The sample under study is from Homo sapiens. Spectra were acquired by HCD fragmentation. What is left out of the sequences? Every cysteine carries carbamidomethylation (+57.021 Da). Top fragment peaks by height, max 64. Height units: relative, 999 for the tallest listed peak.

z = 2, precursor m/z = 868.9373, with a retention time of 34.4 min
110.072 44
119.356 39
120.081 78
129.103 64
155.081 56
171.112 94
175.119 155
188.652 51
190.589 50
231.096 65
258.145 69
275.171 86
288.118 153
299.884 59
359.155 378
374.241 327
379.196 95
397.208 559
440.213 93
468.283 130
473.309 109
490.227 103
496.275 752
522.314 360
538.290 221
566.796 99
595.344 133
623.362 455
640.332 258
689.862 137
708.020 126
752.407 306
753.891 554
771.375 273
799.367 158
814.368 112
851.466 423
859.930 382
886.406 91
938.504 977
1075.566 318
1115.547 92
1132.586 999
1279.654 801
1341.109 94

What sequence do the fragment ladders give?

Neutral precursor mass: 1735.860 Da, from m/z 868.9373 at charge 2+.

y series from the C-terminal end, starting value H2O + H+ (19.018):
y1 175.119: +156.101 = R
y ion 522.314: +347.195 = an open gap
y ion 623.362: +101.048 = T
y ion 752.407: +129.045 = E
y ion 851.466: +99.059 = V
y ion 938.504: +87.038 = S
y ion 1075.566: +137.062 = H
y ion 1132.586: +57.020 = G
y ion 1279.654: +147.068 = F
Interval from the last y ion to the full peptide (MH+): 457.21 = an open gap

Stepping through the b ions from the N-terminus, beginning from a proton (1.007):
b2 231.096: +230.089 = a mass that would fit E + T
b3 288.118: +57.022 = G
b4 359.155: +71.037 = A
b ion 799.367: +440.212 = an open gap
b ion 886.406: +87.039 = S

b 359.155 plus y 1279.654 differs from the neutral mass plus two protons by 99.07 = V

These singly charged ions give only part of the sequence: [gap 230.089]GAVFGHSVET[gap 347.195]R.

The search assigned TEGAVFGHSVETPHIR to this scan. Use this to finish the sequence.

The gap of 230.089 is TE, calculated 230.090.
The gap of 347.195 is PHI, calculated 347.196.
The whole peptide comes to 1735.864 Da, against 1735.860 measured.

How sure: very high, 99%
Labelled peaks:
175.119 y1
522.314 y4
623.362 y5
752.407 y6
851.466 y7
938.504 y8
1075.566 y9
538.290 y9++
1132.586 y10
566.796 y10++
1279.654 y11
640.332 y11++
689.862 y12++
753.891 y14++
231.096 b2
288.118 b3
359.155 b4
799.367 b8
886.406 b9
1115.547 y10-NH3
440.213 b5-H2O
771.375 a8
859.930 parent-H2O++
171.112 internal AV
110.072 immonium H
120.081 immonium F